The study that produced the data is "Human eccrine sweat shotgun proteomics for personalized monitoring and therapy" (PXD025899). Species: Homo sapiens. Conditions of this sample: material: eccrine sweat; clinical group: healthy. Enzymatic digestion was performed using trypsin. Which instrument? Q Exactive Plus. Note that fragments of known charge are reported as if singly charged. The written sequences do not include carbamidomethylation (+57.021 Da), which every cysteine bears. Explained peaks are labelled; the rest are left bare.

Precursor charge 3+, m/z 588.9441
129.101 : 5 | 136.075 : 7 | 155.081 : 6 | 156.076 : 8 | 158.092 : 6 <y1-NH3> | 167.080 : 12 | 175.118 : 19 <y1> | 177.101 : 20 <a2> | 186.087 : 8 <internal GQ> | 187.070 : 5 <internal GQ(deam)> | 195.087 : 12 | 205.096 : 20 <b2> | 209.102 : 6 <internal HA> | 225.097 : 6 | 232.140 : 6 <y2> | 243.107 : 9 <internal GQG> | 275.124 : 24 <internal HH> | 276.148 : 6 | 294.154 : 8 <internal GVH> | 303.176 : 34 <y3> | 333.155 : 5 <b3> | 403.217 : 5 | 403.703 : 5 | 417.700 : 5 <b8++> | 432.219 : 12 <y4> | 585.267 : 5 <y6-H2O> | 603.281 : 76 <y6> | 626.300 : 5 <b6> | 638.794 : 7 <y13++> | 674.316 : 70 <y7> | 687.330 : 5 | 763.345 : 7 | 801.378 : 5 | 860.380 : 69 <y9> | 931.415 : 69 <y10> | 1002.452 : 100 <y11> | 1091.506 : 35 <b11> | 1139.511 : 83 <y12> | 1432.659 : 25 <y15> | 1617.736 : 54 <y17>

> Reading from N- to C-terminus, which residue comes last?
The residue is arginine (R).

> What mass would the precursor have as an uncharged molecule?
The value is 1763.810 Da, the product of (m/z − 1.00728) and 3.

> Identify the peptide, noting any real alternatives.
FGQGVHHAAGQ(deam)AGNEAGR (very strong)

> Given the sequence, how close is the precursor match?
Theory gives m/z 588.9435; the error is then +0.9 ppm.

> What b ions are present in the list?
b2, b3, b6, b8 and b11.

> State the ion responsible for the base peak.
Ion y11 is the peak at m/z 1002.452: the last 11 residues (AAGQAGNEAGR), charge 1+.

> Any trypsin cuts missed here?
None.